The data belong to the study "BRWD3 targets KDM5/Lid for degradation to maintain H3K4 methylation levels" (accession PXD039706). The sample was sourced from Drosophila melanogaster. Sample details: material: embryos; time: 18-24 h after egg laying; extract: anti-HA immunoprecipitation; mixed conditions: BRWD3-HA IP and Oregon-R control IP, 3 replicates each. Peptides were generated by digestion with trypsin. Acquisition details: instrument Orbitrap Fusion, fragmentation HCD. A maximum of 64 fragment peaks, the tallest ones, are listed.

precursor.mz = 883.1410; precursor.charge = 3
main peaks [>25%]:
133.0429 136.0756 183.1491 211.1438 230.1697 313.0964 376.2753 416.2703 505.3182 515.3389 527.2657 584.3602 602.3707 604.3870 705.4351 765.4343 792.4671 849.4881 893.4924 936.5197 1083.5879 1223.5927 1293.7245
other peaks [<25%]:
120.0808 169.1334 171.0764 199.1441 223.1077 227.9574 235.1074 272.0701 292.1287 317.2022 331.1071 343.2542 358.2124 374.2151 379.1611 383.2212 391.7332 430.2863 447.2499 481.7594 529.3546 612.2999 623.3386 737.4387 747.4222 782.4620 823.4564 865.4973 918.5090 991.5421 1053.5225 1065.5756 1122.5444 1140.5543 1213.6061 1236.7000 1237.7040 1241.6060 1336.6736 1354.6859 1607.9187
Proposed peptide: [TMT6plex]-SVVSYQC[Carbamidomethyl]STLPIFSGSTVEK[TMT6plex]
Assignment confidence: 99%
Modified residues: a TMT 6/10/11-plex tag on the N-terminus, carbamidomethylation on C7 and a TMT 6/10/11-plex tag on K20 | Monoisotopic mass: 2646.3980 Da | Error: +1.2 ppm | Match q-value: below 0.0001 | Source protein: ATP synthase subunit gamma, mitochondrial (ATPsyngamma, O01666) | Residues: 191-210 | Order not fixed by the main ion series: P11-I12
Annotation:
376.2753: y1
505.3182: y2
604.3870: y3
705.4351: y4
792.4671: y5
849.4881: y6
936.5197: y7
1083.5879: y8
1293.7245: y10
317.2022: b1
416.2703: b2
515.3389: b3
602.3707: b4
765.4343: b5
893.4924: b6
1053.5225: b7
1140.5543: b8
1241.6060: b9
1354.6859: b10
918.5090: y7-18
1065.5756: y8-18
584.3602: b4-18
747.4222: b5-18
1122.5444: b8-18
1223.5927: b9-18
1336.6736: b10-18
737.4387: a5
865.4973: a6
1213.6061: a9
183.1491: int. LP-28
199.1441: int. VV
211.1438: int. LP
235.1074: int. FS
292.1287: int. YQ
358.2124: int. PIF
379.1611: int. SYQ
120.0808: imm(F)
133.0429: imm(C(cam))
136.0756: imm(Y)
230.1697: intact tag